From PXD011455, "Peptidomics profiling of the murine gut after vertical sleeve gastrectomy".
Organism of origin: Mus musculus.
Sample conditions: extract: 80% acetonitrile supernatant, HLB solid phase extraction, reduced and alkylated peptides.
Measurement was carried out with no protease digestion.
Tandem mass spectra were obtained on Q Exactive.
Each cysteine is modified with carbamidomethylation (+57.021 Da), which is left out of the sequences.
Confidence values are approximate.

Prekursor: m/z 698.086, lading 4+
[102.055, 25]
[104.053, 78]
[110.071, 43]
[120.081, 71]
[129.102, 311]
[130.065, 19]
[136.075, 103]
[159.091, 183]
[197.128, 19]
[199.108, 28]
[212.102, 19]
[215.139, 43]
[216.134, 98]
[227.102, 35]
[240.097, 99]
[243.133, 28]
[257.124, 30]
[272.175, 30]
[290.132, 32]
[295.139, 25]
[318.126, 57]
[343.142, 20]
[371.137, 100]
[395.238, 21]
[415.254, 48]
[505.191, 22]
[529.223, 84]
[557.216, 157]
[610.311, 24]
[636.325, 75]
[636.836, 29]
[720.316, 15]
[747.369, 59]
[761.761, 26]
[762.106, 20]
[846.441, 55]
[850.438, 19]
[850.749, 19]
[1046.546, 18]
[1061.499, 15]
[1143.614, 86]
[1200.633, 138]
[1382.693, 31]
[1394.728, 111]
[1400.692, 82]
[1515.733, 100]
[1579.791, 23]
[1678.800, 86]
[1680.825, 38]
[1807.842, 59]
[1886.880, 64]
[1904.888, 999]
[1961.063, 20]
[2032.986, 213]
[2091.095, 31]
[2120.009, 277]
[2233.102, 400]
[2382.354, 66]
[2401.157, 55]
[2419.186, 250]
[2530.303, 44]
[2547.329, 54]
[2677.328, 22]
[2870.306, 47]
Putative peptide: (-17.03)-QQMWISKPEYDEAGPSIVHRKCF, 99%
Modifications: cyclisation to pyroglutamate on the N-terminus; Molecular formula: C125H185N33O36S2; Theoretical neutral mass: 2788.3101 Da; Intensity explained: 78%; Backbone bonds with an ion: 16 of 22
Ion assignments: 102.06 -> E immonium, 104.05 -> M immonium, 110.07 -> H immonium, 120.08 -> F immonium, 136.08 -> Y immonium, 159.09 -> W immonium, 199.11 -> internal-PE-CO, 212.10 -> a(2)+, 216.13 -> internal-SK, 227.10 -> internal-PE, 240.10 -> b(2)+, 290.13 -> internal-MW-CO, 318.13 -> internal-MW, 343.14 -> a(3)+, 371.14 -> b(3)+, 505.19 -> internal-PEYD, 529.22 -> a(4)+, 557.22 -> b(4)+, 610.31 -> y(4)+, 747.37 -> y(5)+, 846.44 -> y(6)+, 850.75 -> y(21)+++, 1046.55 -> y(8)+, 1143.61 -> y(9)+, 1200.63 -> y(10)+, 1382.69 -> y(12)-H2O+, 1400.69 -> y(12)+, 1515.73 -> y(13)+, 1678.80 -> y(14)+, 1807.84 -> y(15)+, 1886.88 -> y(16)-H2O+, 1904.89 -> y(16)+, 2032.99 -> y(17)+, 2120.01 -> y(18)+, 2233.10 -> y(19)+, 2401.16 -> y(20)-H2O+, 2419.19 -> y(20)+